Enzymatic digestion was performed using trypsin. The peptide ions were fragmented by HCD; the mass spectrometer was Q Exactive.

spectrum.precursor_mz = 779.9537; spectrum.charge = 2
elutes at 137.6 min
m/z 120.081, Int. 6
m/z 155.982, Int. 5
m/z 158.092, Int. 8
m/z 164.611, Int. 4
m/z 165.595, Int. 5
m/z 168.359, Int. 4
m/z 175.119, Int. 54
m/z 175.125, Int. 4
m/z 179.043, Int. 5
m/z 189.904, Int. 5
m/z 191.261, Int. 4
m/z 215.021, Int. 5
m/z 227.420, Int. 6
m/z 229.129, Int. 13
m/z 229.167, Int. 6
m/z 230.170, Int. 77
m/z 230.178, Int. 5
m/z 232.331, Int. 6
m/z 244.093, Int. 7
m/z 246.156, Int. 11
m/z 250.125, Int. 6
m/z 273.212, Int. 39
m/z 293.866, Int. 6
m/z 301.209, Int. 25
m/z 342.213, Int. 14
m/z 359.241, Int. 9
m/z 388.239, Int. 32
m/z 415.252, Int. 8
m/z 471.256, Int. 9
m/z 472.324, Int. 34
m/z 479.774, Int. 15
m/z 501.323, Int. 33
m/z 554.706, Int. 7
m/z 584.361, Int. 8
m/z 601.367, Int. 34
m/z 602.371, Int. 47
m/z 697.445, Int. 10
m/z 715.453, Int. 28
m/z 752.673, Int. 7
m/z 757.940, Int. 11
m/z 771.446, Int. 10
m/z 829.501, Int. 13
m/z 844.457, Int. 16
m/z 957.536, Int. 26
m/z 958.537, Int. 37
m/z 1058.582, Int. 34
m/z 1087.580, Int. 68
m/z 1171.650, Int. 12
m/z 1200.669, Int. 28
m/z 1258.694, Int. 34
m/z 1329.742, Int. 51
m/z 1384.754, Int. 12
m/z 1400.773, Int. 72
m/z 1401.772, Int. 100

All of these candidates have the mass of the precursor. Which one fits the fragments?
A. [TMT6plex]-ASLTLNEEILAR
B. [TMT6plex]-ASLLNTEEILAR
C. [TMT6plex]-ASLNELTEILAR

Option A: [TMT6plex]-ASLTLNEEILAR. Ion types: b and y; matched: 18 for A, 15 for B and 14 for C.

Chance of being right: 99%
Marked peaks: 158.092 is y1-NH3, 175.119 is y1, 229.129 is y2-NH3, 230.170 is cleaved tag, 244.093 is int(NE), 246.156 is y2, 273.212 is a1, 301.209 is b1, 342.213 is y3-NH3, 359.241 is y3, 388.239 is b2, 415.252 is int(SLTL), 472.324 is y4, 501.323 is b3, 584.361 is b4-H2O, 601.367 is y5, 602.371 is b4, 697.445 is b5-H2O, 715.453 is b5, 771.446 is precursor-NH3++, 829.501 is b6, 844.457 is y7, 957.536 is y8, 958.537 is b7, 1058.582 is y9, 1087.580 is b8, 1200.669 is b9, 1258.694 is y11